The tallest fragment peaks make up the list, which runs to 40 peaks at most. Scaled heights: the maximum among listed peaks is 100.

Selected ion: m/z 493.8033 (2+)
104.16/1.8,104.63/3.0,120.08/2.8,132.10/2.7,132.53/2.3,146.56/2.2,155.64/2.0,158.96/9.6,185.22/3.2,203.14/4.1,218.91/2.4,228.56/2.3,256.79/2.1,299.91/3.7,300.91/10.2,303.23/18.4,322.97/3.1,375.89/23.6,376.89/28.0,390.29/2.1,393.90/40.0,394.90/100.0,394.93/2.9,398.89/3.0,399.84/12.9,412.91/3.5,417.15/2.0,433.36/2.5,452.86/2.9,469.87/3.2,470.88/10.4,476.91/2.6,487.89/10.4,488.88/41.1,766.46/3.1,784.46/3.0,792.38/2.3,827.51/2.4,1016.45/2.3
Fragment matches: 132.10 y1 +L | 203.14 y2 +A | 784.46 b8 | 766.46 b8-H2O
Best hit: RVGLSLGTAL
Assignment confidence: 60%
Lower-ranked matches: -

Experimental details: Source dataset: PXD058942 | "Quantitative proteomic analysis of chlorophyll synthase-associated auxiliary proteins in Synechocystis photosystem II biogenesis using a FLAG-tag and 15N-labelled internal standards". The sample was taken from Synechocystis sp. PCC 6803. The sample was digested using trypsin. The mass spectrometer used for acquisition was Q Exactive HF.